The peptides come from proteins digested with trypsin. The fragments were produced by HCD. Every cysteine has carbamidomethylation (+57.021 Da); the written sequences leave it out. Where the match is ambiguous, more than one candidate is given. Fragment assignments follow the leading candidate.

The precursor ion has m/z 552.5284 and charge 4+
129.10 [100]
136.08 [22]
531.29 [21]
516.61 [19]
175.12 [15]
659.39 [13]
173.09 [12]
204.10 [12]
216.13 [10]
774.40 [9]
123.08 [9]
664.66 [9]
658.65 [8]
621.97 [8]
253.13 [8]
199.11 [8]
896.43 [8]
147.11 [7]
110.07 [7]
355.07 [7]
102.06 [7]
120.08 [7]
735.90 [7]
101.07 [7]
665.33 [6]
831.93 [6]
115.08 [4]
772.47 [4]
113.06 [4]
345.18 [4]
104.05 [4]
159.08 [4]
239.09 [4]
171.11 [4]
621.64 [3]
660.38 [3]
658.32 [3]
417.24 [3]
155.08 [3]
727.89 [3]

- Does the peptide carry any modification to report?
  Yes, the peptide carries deamidation on N6.

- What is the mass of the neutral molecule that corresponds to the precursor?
  2206.084 Da = 4 × (m/z − 1.00728).

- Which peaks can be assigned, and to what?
  175.12: y1
417.24: y3
531.29: y4
772.47: y6
774.40: y12^2
516.61: y12^3
831.93: y13^2
896.43: y14^2
621.64: y15^3
664.66: y16^3
216.13: b2
345.18: b3
173.09: b3^2
199.11: b2-17
101.07: Imm-Q
102.06: Imm-E
104.05: Imm-M

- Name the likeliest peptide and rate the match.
  SKEAEN[Deamidated]SRLCMQIKNLER
How sure: 90%
Alternatives: SKEAENSRLCMQ[Deamidated]IKNLER (confidence 10%)

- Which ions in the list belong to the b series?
  b2 and b3.